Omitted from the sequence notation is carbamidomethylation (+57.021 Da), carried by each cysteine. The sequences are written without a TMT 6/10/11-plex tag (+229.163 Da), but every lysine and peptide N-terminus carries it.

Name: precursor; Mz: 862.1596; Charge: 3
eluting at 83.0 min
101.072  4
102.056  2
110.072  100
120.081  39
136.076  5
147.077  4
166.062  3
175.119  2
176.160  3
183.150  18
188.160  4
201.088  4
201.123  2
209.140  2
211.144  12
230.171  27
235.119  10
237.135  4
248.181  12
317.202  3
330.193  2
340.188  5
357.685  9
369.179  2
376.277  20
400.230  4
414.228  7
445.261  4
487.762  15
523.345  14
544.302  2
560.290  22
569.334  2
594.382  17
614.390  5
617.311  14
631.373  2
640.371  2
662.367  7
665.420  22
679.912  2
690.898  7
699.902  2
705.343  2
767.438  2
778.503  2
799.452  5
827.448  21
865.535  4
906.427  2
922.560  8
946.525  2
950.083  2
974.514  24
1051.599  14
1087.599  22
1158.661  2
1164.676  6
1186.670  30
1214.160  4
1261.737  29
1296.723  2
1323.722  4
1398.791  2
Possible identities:
1. SQDGPLFLVHPIEGSIAAFK, probability 99%
Modified residues: only the fixed ones
Precursor error: +4.0 ppm
Explained intensity: 84%
Bond coverage: 18 of 19
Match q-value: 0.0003
Protein match: Fatty acid synthase (FASN, A0A669BQD2)
Residues: 2272-2291
Neutral mass: 2583.457 Da
Order not fixed by the main ion series: P5-L6
Peaks accounted for: 101.072 = Imm-Q, 102.056 = Imm-E, 110.072 = Imm-H, 120.081 = Imm-F, 183.150 = int. PL-CO, 201.123 = int. SI, 209.140 = int. VH-CO, 211.144 = int. PL, 230.171 = whole tag, 235.119 = int. HP, 237.135 = int. VH, 317.202 = b1, 340.188 = int. PIE, 376.277 = y1, 445.261 = b2, 523.345 = y2, 560.290 = b3, 594.382 = y3, 617.311 = b4, 631.373 = y10++, 662.367 = b10++, 665.420 = y4, 690.898 = y11-H2O++, 699.902 = y11++, 767.438 = b12++, 778.503 = y5, 799.452 = a6, 827.448 = b6, 865.535 = y6, 922.560 = y7, 946.525 = a7, 974.514 = b7, 1051.599 = y8, 1087.599 = b8, 1164.676 = y9, 1186.670 = b9, 1261.737 = y10, 1323.722 = b10, 1398.791 = y11

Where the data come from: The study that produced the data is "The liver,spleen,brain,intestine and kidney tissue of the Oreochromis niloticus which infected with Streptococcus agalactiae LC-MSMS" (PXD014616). The sample derives from Oreochromis niloticus niloticus. The peptides result from digestion with trypsin. The instrument in this experiment was Q Exactive; ions were fragmented by HCD.